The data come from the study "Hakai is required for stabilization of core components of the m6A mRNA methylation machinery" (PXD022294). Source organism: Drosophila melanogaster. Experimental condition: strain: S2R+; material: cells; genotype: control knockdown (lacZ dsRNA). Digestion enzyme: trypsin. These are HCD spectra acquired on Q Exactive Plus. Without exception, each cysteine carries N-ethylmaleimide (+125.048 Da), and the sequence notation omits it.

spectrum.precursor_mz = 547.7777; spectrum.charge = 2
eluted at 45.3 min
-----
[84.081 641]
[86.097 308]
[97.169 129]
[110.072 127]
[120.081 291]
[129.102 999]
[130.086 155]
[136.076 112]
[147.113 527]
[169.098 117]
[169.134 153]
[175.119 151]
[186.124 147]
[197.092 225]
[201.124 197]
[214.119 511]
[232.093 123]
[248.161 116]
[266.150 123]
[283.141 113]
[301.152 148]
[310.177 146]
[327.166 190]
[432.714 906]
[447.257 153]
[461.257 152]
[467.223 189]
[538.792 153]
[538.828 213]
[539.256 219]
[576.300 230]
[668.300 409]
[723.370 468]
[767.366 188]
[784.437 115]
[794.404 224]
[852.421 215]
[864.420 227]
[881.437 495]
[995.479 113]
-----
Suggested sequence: VNSAFEAQTK
Conf.: 99%
Molecular formula: C47H75N13O17; Calculated monoisotopic mass: 1093.5404 Da; Precursor mass error: +0.4 ppm; Share of listed intensity explained: 53%; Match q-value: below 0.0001; Source protein: Mushroom body defect, isoform H (mud, Q8IR55); Organism: Drosophila melanogaster; Measured neutral mass: 1093.541 Da
Labelled peaks:
y1-H2O: 129.10
immonium K-NH3: 84.08
y1: 147.11
b2: 214.12
y8: 881.44
y6: 723.37
immonium F: 120.08
y5: 576.30
b2-NH3: 197.09
y7: 794.40
y1-NH3: 130.09
y4: 447.26
b3: 301.15
a2: 186.12
y2: 248.16
b3-H2O: 283.14
y9: 995.48
Apparently also in the isolation window: SGSPVEYSGGR (2+), giving y1 175.12, b3 232.09, y5 539.26, y6 668.30, y7 767.37, y8 864.42